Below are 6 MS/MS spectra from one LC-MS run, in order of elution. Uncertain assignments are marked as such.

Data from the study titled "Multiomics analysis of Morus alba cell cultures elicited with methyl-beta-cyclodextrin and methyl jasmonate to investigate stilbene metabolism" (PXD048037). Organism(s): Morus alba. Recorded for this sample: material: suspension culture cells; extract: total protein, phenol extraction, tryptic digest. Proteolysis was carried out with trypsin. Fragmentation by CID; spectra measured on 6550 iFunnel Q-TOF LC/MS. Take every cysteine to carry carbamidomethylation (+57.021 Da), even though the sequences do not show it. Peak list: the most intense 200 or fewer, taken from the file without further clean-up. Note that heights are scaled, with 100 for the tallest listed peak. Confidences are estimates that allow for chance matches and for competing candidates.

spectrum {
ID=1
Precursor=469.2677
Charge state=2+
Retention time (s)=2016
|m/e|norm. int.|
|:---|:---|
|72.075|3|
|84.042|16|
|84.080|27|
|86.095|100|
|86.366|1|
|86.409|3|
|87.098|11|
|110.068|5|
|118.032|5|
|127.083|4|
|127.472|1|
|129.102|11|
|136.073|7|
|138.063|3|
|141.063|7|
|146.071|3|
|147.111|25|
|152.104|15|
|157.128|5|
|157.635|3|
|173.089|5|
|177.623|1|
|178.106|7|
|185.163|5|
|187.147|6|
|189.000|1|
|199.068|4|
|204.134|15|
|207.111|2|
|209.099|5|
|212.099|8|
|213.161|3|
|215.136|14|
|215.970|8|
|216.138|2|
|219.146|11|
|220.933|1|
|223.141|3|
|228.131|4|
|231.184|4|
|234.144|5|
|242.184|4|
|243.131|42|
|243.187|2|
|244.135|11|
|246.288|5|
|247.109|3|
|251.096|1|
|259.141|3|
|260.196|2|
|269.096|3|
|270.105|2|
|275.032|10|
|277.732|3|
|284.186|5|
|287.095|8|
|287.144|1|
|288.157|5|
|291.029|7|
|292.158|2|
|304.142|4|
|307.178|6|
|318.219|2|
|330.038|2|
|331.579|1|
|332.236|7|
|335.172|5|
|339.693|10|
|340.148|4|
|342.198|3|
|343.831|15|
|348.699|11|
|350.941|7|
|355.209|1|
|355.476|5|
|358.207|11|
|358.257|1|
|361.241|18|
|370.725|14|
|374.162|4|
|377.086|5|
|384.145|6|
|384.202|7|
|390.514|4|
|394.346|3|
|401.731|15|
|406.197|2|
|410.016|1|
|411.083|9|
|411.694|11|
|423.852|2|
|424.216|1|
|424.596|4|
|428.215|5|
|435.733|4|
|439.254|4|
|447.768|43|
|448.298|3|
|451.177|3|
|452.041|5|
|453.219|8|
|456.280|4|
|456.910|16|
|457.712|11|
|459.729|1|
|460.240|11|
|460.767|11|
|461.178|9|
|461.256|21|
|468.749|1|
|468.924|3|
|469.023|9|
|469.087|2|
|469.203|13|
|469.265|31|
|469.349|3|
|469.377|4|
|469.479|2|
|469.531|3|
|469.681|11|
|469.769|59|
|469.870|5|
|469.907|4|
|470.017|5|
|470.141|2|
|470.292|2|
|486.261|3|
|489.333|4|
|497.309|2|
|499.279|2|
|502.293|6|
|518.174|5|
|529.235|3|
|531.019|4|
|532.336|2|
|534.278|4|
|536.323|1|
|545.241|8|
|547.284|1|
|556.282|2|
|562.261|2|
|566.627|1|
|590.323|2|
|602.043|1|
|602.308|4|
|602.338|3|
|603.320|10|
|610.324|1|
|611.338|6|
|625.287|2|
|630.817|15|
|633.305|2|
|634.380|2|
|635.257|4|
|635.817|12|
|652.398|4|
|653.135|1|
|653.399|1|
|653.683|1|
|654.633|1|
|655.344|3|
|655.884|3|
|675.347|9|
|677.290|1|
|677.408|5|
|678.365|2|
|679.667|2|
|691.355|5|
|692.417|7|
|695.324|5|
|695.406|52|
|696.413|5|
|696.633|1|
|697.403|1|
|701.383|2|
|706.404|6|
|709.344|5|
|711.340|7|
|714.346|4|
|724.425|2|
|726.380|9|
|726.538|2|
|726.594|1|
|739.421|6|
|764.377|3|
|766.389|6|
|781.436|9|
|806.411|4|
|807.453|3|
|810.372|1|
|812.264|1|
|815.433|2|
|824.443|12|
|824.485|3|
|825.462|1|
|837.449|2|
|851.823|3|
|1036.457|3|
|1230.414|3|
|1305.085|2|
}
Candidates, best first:
#1 LEYK(carb)TLK (0.90)
Theoretical neutral mass: 936.5280 Da
Labelled peaks: imm(E-H2O) 84.04; imm(K-NH3) 84.08; imm(L/I) 86.10; imm(L/I) M+1 87.10; y1-H2O 129.10; imm(Y) 136.07; y1 147.11; a2 215.14; a2 M+1 216.14; y2-H2O 242.18; b2 243.13; y2-H2O M+1 243.19; b2 M+1 244.14; y2 260.20; y5-NH3^2 339.69; y3 361.24; b3 406.20; precursor^2 469.27; y4 532.34; y5 695.41; y5 M+1 696.41; y6 824.44

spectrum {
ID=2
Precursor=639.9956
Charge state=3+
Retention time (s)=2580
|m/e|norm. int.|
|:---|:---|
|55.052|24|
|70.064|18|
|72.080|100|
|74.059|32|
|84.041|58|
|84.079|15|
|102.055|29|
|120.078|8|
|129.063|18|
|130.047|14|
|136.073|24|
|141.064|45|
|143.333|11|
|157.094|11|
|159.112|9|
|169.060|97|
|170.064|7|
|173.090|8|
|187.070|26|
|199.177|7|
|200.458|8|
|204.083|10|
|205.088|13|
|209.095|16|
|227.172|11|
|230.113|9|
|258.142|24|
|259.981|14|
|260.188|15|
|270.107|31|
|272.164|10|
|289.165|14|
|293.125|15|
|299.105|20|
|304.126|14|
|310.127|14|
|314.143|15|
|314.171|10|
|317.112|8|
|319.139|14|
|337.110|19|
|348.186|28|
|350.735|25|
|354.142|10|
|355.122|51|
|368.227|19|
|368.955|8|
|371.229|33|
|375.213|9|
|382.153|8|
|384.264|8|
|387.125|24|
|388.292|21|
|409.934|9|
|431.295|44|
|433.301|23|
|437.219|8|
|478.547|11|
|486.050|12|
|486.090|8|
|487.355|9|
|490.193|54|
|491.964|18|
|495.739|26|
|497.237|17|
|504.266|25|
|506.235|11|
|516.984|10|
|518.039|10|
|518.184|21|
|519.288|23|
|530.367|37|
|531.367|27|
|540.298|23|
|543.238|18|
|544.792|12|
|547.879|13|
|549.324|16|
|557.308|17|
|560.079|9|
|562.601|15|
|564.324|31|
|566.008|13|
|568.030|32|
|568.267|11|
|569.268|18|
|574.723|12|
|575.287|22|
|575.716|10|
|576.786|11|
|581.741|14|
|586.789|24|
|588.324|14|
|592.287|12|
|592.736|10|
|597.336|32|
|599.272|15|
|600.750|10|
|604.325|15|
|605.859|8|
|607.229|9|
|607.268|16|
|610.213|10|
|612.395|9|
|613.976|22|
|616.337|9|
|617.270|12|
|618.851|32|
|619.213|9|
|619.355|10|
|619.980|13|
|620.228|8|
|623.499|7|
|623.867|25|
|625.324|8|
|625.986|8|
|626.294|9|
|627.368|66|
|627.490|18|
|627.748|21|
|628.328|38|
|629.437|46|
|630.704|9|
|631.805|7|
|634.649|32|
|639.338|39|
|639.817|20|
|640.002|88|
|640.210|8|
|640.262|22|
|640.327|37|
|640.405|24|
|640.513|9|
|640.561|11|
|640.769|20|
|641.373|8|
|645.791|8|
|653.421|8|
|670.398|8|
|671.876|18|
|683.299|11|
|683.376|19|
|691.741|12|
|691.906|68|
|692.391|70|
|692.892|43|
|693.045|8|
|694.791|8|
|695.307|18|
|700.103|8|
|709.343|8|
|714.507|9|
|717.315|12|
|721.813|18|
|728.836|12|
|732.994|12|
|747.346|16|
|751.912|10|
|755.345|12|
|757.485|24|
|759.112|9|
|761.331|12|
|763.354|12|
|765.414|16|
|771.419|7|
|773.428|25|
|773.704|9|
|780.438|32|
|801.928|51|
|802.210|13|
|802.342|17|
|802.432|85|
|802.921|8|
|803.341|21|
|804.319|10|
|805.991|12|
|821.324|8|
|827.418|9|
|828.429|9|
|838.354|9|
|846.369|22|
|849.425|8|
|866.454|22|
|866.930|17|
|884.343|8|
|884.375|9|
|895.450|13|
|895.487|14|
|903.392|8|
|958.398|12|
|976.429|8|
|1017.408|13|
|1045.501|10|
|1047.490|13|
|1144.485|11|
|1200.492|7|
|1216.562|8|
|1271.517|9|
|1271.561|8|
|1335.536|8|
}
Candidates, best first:
#1 EGEGYERPNEGAVVKLK(carb) (0.80)
#2 EGEGYERPNEGAVVK(carb)LK (0.05)
These differ only in where the modification sits.
Labelled peaks, assuming the first: imm(P) 70.06; imm(V) 72.08; imm(K-NH3) 84.08; a1 102.06; imm(Y) 136.07; b2-H2O 169.06; b2-H2O M+1 170.06; y1-NH3 173.09; b2 187.07; y6^2 350.74; b4-H2O 355.12; y3 431.30; int(GYER) 506.24; b5-H2O 518.18; y4 530.37; y4 M+1 531.37; y10^2 549.32; int(PNEGAV) 568.27; b11-H2O^2 600.75; y5-NH3 612.40; y11-NH3^2 618.85; y11-NH3^2 M+1 619.36; y11^2 627.37; y5 629.44; y12-NH3^2 683.38; y7 757.49; y13^2 773.43; y14^2 801.93; y14^2 M+1 802.43; b7-H2O 803.34; b7-NH3 804.32; b7 821.32; y15^2 866.45; b11-H2O 1200.49; b12-H2O 1271.52

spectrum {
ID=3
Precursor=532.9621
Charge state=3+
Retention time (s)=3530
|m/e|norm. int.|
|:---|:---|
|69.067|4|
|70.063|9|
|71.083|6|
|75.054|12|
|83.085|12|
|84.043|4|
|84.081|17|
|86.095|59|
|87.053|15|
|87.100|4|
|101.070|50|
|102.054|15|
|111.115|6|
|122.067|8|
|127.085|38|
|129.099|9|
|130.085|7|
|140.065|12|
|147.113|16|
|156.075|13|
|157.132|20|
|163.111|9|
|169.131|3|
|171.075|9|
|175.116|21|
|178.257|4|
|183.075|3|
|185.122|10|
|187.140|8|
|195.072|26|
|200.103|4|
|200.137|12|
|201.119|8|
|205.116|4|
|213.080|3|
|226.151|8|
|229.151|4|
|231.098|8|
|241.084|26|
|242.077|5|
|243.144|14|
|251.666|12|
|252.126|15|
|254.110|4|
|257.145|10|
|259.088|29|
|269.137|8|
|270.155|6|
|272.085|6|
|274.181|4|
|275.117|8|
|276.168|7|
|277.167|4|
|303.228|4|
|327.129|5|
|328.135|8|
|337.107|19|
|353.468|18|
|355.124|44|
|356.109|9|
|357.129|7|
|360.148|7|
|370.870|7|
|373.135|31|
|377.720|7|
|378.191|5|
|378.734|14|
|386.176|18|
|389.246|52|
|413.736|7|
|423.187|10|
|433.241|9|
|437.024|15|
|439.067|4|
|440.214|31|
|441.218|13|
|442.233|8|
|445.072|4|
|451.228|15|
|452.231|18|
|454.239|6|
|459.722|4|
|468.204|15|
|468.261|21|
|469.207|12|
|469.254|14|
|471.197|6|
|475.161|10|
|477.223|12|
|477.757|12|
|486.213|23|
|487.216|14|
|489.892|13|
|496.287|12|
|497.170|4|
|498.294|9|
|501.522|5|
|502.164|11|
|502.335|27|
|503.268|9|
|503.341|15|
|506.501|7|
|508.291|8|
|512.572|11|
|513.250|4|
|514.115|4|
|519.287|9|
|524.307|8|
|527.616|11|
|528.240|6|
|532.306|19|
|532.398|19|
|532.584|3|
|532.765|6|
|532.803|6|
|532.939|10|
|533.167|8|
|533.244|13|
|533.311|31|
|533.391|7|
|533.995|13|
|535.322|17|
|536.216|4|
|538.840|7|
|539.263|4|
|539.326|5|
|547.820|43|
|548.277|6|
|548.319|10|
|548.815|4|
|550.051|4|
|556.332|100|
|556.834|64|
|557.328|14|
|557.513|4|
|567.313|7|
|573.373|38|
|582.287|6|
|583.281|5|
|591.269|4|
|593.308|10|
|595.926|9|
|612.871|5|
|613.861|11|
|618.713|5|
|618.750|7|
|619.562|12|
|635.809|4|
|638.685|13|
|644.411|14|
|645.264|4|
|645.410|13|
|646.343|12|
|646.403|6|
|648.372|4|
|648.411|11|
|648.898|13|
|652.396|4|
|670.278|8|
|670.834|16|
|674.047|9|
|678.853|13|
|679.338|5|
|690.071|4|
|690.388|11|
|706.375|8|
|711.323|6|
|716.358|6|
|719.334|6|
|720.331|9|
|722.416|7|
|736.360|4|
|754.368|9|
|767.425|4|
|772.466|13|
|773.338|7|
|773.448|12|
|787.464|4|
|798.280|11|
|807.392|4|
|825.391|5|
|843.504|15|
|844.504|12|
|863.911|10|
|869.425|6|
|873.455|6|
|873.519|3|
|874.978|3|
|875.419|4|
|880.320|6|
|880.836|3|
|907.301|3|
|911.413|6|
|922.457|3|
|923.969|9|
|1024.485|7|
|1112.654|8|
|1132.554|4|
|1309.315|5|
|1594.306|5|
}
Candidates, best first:
#1 EENIPK(carb)AQAALLTR (0.90)
Theoretical neutral mass: 1595.8631 Da
Labelled peaks: imm(P) 70.06; imm(L/I) 86.10; imm(Q) 101.07; a1 102.05; y1 175.12; a2 231.10; b2-H2O 241.08; y4^2 251.67; b2 259.09; y2 276.17; b3-H2O 355.12; b3-NH3 356.11; b3 373.14; y3 389.25; y8-NH3^2 413.74; b4-H2O 468.20; b4 486.21; b4 M+1 487.22; int(NIPK(carb)) 496.29; y4 502.34; y4 M+1 503.34; b10-H2O^2 539.26; y10-NH3^2 547.82; b10^2 548.28; y10-NH3^2 M+1 548.32; y10^2 556.33; y10^2 M+1 556.83; y5 573.37; b5 583.28; y11^2 612.87; y6 644.41; b6-H2O 736.36; b6 754.37; y7 772.47; b7-H2O 807.39; y8 843.50; y8 M+1 844.50; b9 1024.49

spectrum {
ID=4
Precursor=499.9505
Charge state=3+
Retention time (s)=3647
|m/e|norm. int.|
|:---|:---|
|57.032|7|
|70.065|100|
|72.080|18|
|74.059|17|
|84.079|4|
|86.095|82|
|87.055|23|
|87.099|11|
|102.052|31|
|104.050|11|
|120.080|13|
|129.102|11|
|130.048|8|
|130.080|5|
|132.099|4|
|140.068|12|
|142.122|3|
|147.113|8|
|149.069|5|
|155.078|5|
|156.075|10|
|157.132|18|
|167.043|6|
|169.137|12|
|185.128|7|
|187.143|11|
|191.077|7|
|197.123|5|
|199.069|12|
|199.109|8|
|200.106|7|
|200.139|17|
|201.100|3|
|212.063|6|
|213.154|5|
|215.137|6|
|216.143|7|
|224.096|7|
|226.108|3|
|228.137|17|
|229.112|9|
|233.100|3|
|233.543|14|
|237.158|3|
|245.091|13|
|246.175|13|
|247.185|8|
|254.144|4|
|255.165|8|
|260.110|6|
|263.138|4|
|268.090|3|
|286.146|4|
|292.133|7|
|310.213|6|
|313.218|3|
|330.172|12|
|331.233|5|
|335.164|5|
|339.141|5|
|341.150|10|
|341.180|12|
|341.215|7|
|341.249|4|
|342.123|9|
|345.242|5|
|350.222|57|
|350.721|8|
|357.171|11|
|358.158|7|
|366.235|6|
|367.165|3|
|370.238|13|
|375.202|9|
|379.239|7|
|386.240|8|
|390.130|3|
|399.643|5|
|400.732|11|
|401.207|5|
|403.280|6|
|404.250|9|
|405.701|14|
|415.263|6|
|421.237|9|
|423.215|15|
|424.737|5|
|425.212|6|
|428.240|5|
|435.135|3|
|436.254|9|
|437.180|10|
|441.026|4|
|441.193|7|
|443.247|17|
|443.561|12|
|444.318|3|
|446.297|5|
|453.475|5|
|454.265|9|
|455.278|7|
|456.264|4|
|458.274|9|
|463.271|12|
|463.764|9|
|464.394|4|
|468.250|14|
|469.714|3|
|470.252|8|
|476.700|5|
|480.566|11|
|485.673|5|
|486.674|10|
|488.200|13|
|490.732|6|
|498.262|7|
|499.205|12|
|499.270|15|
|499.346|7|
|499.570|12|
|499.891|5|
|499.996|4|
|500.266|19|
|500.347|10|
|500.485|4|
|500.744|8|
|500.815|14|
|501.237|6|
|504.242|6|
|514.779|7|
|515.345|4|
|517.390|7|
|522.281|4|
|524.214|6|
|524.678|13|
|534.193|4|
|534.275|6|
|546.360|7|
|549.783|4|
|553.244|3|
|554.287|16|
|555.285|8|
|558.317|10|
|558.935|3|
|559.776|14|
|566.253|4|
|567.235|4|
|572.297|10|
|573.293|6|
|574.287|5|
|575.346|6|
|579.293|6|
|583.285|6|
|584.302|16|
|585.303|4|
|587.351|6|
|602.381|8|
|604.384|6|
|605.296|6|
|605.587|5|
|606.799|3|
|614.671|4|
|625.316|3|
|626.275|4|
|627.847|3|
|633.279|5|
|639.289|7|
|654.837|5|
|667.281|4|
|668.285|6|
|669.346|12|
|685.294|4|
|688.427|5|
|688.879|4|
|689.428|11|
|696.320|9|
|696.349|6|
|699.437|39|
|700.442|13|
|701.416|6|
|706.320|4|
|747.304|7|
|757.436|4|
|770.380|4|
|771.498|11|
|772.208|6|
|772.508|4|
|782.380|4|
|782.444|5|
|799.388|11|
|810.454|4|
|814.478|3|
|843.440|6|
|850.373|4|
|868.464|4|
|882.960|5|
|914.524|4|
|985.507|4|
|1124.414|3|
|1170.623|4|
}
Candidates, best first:
#1 NILENPELK(carb)SAVK (0.50)
#2 LTLDEPEPGVTVVK via the M+1 peak (0.10)
#3 none of these (0.40)
More than one sequence is compatible with the scan.
Labelled peaks, assuming the first: imm(P) 70.07; imm(V) 72.08; y1^2 74.06; imm(L/I) 86.10; a1 87.06; imm(L/I) M+1 87.10; y1-H2O 129.10; y1 147.11; a2 200.14; b2 228.14; y2 246.18; a3 313.22; b3 341.22; y4-H2O 386.24; y7-NH3^2 400.73; y4 404.25; b4 470.25; y9^2 514.78; y5-NH3 558.32; y5 575.35; b5 584.30; b5 M+1 585.30; y6 688.43; y8 914.52

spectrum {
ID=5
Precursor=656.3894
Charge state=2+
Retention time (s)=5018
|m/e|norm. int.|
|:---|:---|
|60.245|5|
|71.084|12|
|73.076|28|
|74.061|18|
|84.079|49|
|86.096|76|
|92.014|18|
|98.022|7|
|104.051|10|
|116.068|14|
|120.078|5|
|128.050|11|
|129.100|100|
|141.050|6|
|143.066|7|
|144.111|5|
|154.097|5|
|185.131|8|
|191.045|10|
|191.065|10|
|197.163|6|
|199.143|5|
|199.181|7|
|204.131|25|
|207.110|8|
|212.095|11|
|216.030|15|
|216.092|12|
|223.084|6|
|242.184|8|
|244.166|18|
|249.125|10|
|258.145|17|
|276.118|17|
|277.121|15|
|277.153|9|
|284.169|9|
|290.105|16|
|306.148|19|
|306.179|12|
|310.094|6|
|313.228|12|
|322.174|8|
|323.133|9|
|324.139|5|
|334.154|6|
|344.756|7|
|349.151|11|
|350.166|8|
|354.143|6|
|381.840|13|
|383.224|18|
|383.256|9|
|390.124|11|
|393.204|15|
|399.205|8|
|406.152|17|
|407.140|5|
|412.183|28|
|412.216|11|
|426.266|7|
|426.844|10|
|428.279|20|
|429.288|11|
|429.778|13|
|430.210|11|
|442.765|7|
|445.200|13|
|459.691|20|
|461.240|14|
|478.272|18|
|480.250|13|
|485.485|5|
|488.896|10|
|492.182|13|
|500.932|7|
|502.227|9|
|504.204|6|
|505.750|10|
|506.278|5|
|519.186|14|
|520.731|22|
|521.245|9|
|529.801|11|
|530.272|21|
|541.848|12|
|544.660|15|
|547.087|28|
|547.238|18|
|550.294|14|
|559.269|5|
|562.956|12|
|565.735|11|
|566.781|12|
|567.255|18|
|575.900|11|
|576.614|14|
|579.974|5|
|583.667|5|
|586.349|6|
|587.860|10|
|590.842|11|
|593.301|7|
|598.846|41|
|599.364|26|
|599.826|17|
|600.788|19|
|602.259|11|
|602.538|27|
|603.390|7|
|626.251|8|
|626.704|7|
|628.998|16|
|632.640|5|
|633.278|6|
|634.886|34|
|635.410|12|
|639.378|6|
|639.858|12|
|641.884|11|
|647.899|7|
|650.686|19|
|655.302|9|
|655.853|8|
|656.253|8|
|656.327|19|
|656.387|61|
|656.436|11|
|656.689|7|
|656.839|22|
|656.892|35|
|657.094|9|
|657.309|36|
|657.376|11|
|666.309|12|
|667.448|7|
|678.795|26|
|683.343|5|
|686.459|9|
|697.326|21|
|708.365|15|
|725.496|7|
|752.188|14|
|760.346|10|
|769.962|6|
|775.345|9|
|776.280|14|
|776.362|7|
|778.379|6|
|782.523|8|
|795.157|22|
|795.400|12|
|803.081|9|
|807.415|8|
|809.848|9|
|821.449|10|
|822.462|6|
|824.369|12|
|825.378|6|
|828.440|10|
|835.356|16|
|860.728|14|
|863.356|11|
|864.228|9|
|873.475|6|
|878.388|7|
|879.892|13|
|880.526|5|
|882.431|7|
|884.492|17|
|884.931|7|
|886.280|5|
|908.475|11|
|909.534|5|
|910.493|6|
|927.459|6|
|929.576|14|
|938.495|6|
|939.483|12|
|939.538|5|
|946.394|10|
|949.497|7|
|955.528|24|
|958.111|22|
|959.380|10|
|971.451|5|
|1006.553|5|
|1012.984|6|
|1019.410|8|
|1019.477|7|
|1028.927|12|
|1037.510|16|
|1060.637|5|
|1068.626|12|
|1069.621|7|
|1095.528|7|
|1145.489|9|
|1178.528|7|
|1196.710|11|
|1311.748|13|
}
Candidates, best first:
#1 (carb)-NPKFGLAIALKP (0.25)
#2 none of these (0.75)
Labelled peaks: imm(K-NH3) 84.08; imm(L/I) 86.10; imm(F) 120.08; y2 244.17; y4 428.28; b9^2 478.27; b4 530.27; precursor^2 656.39; b6-NH3 683.34; y7 725.50; y8 782.52; b8 884.49; y9 929.58; b9-NH3 938.50; b9 955.53; b10 1068.63; b10 M+1 1069.62; b11 1196.71

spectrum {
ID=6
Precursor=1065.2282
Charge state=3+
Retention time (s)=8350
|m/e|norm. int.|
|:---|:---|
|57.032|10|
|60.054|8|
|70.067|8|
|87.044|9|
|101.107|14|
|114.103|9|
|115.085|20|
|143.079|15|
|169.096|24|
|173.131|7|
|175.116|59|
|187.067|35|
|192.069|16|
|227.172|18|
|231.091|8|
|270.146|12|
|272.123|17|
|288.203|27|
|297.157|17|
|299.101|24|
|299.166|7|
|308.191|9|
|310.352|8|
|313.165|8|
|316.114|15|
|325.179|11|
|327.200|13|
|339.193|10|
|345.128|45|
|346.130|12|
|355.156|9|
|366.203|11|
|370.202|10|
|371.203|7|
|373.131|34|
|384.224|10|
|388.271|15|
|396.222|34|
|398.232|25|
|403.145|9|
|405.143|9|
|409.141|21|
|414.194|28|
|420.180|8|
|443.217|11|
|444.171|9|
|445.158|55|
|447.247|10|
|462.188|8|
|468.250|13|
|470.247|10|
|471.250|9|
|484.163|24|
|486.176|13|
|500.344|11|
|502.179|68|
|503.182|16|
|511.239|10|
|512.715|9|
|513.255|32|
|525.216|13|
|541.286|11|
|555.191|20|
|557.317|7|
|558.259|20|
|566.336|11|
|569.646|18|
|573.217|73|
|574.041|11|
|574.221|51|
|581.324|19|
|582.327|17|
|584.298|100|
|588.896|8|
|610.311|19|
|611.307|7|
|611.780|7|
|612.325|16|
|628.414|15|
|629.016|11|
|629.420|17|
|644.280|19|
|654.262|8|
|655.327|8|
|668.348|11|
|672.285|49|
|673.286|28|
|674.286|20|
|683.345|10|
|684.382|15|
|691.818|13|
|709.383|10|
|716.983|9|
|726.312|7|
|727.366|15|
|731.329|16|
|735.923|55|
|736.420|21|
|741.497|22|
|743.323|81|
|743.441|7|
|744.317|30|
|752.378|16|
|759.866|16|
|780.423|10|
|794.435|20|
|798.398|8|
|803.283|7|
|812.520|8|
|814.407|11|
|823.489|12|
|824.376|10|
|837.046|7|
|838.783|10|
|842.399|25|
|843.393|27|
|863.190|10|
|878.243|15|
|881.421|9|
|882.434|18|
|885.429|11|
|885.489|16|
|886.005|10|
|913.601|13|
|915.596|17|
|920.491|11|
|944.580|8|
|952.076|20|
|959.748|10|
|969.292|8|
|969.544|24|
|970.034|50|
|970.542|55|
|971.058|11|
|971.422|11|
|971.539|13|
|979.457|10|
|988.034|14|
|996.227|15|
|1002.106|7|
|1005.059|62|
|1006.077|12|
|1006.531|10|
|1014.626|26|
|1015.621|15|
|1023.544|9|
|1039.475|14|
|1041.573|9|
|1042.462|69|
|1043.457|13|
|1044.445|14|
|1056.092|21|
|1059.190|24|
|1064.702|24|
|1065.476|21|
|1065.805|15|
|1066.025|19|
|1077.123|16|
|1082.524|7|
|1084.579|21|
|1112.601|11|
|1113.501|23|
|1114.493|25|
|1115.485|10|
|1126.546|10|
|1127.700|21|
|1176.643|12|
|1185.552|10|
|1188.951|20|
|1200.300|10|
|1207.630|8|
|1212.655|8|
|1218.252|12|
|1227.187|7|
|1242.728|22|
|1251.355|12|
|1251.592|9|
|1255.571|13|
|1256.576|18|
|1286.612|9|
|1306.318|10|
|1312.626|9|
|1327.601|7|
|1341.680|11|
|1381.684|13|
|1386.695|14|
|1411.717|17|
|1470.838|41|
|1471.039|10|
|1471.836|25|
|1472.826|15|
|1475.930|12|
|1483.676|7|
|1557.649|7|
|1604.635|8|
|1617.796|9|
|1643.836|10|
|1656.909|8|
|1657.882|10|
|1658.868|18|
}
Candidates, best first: unknown